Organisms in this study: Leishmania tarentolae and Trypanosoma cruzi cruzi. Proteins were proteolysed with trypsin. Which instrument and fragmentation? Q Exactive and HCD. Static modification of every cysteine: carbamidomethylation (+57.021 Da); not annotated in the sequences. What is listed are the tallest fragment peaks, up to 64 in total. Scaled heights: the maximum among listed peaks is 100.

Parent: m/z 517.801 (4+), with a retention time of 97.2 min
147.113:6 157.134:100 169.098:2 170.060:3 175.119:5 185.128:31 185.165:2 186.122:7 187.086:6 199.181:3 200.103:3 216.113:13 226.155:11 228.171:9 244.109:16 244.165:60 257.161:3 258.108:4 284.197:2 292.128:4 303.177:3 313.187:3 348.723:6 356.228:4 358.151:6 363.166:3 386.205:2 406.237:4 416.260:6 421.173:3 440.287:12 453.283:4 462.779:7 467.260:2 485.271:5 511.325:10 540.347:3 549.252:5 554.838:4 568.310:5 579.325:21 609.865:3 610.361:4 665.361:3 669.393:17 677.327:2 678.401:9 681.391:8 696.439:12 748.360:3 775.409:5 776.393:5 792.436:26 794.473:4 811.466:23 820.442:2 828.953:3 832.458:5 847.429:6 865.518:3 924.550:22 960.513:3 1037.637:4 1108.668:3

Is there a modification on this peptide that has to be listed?
Nope.

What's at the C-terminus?
Lysine, i.e. K.

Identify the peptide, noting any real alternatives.
AIVKQEYQAILDGKAPVPK
Conf.: confident

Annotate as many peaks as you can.
147.113 y(1)
244.165 y(2)
440.287 y(4)
511.325 y(5)
696.439 y(7)
348.723 y(7)(2+)
811.466 y(8)
406.237 y(8)(2+)
924.550 y(9)
462.779 y(9)(2+)
1037.637 y(10)
1108.668 y(11)
554.838 y(11)(2+)
828.953 y(15)(2+)
185.128 b(2)
284.197 b(3)
540.347 b(5)
669.393 b(6)
832.458 b(7)
960.513 b(8)
226.155 y(2)-H2O
609.865 y(12)-H2O(2+)
610.361 y(12)-NH3(2+)
820.442 y(15)-NH3(2+)
157.134 a(2)
169.098 internal AP
186.122 internal GK
200.103 internal QA
228.171 internal VK
257.161 internal KQ
258.108 internal QE
292.128 internal YQ
313.187 internal QAI
356.228 internal VKQ
363.166 internal YQA
386.205 internal KQE
421.173 internal QEY
485.271 internal VKQE

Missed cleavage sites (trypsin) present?
The enzyme failed to cut after K4 and K14, giving a count of 2.

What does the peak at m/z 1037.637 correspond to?
m/z 1037.637 is y(10): the last 10 residues (ILDGKAPVPK), charge 1+.

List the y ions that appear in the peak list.
y1, y2, y4, y5, y7, y8, y9, y10, y11 and y15.